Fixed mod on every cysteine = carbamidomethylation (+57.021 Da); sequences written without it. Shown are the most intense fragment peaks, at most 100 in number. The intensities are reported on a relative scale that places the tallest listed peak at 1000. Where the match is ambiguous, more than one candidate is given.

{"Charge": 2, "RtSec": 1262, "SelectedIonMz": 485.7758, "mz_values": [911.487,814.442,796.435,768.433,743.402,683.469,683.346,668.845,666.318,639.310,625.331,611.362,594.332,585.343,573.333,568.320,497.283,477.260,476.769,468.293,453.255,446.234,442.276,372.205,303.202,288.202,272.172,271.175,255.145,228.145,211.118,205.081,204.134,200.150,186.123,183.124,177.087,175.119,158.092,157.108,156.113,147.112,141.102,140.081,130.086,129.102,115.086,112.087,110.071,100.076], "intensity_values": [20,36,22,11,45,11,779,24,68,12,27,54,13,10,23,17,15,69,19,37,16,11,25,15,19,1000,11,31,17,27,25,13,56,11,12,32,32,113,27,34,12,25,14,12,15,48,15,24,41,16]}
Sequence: RAPTAADLR [99%]
Chemical formula: C40H71N15O13 | Precursor mass error: +1.5 ppm | Bonds covered: 6 of 8 | Measured neutral mass: 969.537 Da
Fragment ions: y2 288.202; b7 683.346; y1 175.119; precursor-NH3 2+ 477.260; b7-NH3 666.318; y7 743.402; y8 814.442; y1-H2O 157.108; y2-NH3 271.175; y1-NH3 158.092; b2 228.145; b2-NH3 211.118; imm. R-NH3 112.087; b8 796.435; precursor-H2O 2+ 476.769; b6 568.320; y7 2+ 372.205; b5 497.283; a2 200.150; a8 768.433

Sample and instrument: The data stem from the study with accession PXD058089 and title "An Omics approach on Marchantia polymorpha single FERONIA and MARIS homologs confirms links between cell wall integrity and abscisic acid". In terms of species, the sample is from Marchantia polymorpha. Experimental condition: run type: fraction series; material: thallus with rhizoids; pooled conditions: Tak-1, Tak-2, Mpfer-1, Mpmri-1; extract: strong cation exchange fractionation; fraction: SCX fraction 8. Digestion protease: trypsin. For these measurements the instrument was Q Exactive Plus and fragmentation was done by HCD.